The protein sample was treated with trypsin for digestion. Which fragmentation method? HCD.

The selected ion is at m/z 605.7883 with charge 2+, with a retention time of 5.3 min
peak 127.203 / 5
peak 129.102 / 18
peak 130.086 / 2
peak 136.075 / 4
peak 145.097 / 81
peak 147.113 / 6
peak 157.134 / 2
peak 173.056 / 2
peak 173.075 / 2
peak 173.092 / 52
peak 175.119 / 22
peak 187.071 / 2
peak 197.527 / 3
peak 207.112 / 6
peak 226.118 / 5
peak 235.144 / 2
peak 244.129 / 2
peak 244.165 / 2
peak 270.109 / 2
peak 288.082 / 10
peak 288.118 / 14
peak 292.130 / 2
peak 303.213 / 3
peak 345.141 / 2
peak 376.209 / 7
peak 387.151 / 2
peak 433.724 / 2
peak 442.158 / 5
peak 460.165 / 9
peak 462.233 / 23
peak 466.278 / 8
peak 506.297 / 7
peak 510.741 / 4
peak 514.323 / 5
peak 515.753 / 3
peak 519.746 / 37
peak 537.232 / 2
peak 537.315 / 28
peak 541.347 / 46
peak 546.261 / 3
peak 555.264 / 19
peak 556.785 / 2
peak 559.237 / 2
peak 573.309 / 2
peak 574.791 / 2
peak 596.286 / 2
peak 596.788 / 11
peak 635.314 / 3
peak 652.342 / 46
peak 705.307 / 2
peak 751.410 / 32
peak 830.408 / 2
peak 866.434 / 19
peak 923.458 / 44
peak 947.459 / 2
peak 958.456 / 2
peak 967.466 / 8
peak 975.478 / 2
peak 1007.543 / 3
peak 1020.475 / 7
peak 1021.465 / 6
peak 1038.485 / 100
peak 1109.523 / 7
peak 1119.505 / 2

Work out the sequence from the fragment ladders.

The precursor appears at m/z 605.7883 with charge 2+; its neutral mass is 1209.562 Da.

y series, reading in from the C-terminus, initial value water plus a proton (19.018):
y1 175.119: +156.101 = R
y2 303.213: +128.094 = K
y3 466.278: +163.065 = Y
y4 537.315: +71.037 = A
y5 652.342: +115.027 = D
y6 751.410: +99.068 = V
y7 866.434: +115.024 = D
y8 923.458: +57.024 = G
y9 1038.485: +115.027 = D
y10 1109.523: +71.038 = A
Between the last y ion and the whole peptide (MH+): 101.05 = T

b series | from N-terminus | start H+ (1.007):
b2 173.092: +172.085 = perhaps A + T (order unknown)
b3 288.118: +115.026 = D
b4 345.141: +57.023 = G
b5 460.165: +115.024 = D
b6 559.237: +99.072 = V

The spectrum is assigned to TADGDVDAYKR, calculated mass 1209.563 Da.

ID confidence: 0.99
Marked peaks:
imm Y 136.075
a2 145.097
internal DG 173.056
b2 173.092
y1 175.119
internal AD 187.071
b3-H2O 270.109
internal DGD 288.082
b3 288.118
y2 303.213
b4 345.141
y6++ 376.209
internal DGDV 387.151
y7++ 433.724
b5-H2O 442.158
b5 460.165
y8++ 462.233
y3 466.278
y9-H2O++ 510.741
y9++ 519.746
y4 537.315
y10-H2O++ 546.261
y10++ 555.264
b6 559.237
parent-H2O++ 596.788
y5-NH3 635.314
y5 652.342
y6 751.410
y7 866.434
y8 923.458
y9-H2O 1020.475
y9-NH3 1021.465
y9 1038.485
y10 1109.523